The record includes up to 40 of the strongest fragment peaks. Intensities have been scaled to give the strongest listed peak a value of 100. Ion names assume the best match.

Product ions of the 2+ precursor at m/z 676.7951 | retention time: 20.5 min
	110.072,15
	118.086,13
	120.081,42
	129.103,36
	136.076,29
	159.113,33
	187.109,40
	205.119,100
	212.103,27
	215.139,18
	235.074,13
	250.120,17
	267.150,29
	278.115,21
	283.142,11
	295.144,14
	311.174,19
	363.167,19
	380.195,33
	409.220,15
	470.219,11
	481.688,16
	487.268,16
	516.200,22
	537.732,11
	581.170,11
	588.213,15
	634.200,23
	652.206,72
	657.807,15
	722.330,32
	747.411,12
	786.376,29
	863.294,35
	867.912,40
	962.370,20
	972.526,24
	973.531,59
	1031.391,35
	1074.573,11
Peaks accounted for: y1 (118.086); y2 (205.119); b2 (235.074); b5 (581.170); b6 (652.206); b8 (863.294); b9 (962.370); y2-H2O (187.109); b6-H2O (634.200); b10-H2O (1031.391); APN internal (283.142); PNV internal (311.174)
Ranking: {"M(+15.99)SGEC(+57.02)APNVSVSV": 0.99}
Modified residues: oxidation on M1 and carbamidomethylation on C5 | Molecular formula: C53H89N15O22S2 | Monoisotopic mass: 1351.5748 Da | Precursor mass error: +0.6 ppm | Explained intensity: 37% | Cleavages seen: 7 of 12 | Order not shown by the fragments: M1-S2, G3-C5, P7-N8, S10-V11

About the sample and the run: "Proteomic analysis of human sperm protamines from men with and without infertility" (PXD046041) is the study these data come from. Source species: Homo sapiens. Protein digestion was performed with trypsin. The spectra were recorded on Orbitrap Fusion Lumos.